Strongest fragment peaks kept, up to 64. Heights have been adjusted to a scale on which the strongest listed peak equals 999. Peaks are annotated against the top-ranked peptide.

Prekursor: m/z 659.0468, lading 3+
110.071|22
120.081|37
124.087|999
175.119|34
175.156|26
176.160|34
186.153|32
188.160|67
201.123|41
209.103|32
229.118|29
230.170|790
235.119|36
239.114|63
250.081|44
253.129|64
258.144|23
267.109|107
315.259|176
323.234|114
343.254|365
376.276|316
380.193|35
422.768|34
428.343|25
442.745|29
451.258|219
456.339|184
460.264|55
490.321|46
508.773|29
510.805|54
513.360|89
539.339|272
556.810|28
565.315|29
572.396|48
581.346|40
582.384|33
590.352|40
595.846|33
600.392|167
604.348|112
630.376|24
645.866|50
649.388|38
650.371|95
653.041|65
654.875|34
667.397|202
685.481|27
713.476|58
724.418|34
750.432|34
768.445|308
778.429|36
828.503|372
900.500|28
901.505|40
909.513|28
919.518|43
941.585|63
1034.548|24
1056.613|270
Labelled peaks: no assignments
Putative peptide: no confident match

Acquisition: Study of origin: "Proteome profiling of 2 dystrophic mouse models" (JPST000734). Sampled organism(s): Mus musculus. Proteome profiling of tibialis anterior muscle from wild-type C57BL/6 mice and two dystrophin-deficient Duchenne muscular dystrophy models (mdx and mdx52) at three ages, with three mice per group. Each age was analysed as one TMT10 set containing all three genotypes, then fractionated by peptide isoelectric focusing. Conditions of this sample: strain: C57BL/6 background; material: tibialis anterior muscle; health: mixed: healthy and Duchenne muscular dystrophy models; multiplexed genotypes: wild type, mdx, mdx52 (3 mice each); fraction: IEF fraction 71. Peptides were produced with trypsin as the protease. The instrument in this experiment was Q Exactive; ions were fragmented by HCD.